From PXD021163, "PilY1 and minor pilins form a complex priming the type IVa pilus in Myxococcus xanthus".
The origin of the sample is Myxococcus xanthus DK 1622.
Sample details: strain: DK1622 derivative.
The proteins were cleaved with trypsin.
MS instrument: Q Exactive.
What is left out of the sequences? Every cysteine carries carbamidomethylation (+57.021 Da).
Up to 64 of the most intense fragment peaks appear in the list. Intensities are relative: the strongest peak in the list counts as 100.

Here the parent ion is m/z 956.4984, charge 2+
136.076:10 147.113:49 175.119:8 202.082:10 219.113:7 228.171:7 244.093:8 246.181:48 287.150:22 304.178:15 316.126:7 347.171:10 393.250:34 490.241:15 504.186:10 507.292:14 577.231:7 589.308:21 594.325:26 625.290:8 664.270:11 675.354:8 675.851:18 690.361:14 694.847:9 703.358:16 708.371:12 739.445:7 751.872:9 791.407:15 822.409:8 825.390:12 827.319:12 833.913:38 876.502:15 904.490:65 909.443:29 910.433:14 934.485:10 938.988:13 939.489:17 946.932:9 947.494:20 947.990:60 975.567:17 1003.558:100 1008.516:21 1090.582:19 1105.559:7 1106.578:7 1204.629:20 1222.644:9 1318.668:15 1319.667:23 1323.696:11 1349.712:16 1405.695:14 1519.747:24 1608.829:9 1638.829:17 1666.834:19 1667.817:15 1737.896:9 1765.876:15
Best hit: FRGEVTTIVSNNSNFVK
Estimated probability: 99%
Mods: none
Elemental formula: C84H134N24O27
Calculated monoisotopic mass: 1910.9850 Da
Intensity explained: 79%
Observed mass: 1910.982 Da
Order not shown by the fragments: F1-R2, G3-E4
Ion assignments: b(9) 1003.558, b(8) 904.490, precursor-NH3^2+ 947.990, y(1) 147.113, y(2) 246.181, b(15)^2+ 833.913, y(3) 393.250, y(8) 909.443, y(5) 594.325, b(14) 1519.747, b(12) isotope 1319.667, b(2)-NH3 287.150, y(9) 1008.516, b(5) 589.308, precursor-H2O^2+ 947.494, b(11) 1204.629, b(10) 1090.582, b(15) 1666.834, a(9) 975.567, a(15) 1638.829, b(13)^2+ 703.358, b(12) 1318.668, b(16) 1765.876, b(2) 304.178, b(7) 791.407, b(4) 490.241, b(6) 690.361, y(4) 507.292, b(13) 1405.695, b(15)-NH3^2+ 825.390, y(6) 708.371, y(12) 1323.696, int(SN) 202.082, b(13)-NH3^2+ 694.847, y(15) 1608.829, y(11) 1222.644, b(14)-NH3^2+ 751.872, a(16) 1737.896, y(7) 822.409, y(2)-H2O 228.171, int(SNN) 316.126